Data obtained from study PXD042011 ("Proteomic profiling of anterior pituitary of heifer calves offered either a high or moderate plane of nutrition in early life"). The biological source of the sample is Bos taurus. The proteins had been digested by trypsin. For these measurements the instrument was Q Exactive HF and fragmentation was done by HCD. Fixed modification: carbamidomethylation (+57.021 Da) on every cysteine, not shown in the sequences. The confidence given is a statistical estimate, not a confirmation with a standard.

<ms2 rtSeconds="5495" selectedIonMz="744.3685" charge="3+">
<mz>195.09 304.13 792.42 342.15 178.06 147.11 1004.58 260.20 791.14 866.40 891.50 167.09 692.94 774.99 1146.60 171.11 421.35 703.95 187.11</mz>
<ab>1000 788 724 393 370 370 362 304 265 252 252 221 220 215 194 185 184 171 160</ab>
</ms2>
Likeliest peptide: GHFQNTEFHELVSAVGSMLK
Conf.: good, 90%
Not ruled out: none
Elemental formula: C99H151N27O30S; Theoretical neutral mass: 2230.0841 Da; Precursor mass error: -0.2 ppm; Backbone bonds with an ion: 7 of 19; Protein's organism: Bos taurus; Measured neutral mass: 2230.084 Da; Order not shown by the fragments: G1-H2, Q4-E10, S13-M18
Ion assignments:
- y1, 147.11
- y2, 260.20
- y8, 792.42
- y9, 891.50
- y10, 1004.58
- b2, 195.09
- b3, 342.15
- a2, 167.09
- int(AV), 171.11
- int(VS), 187.11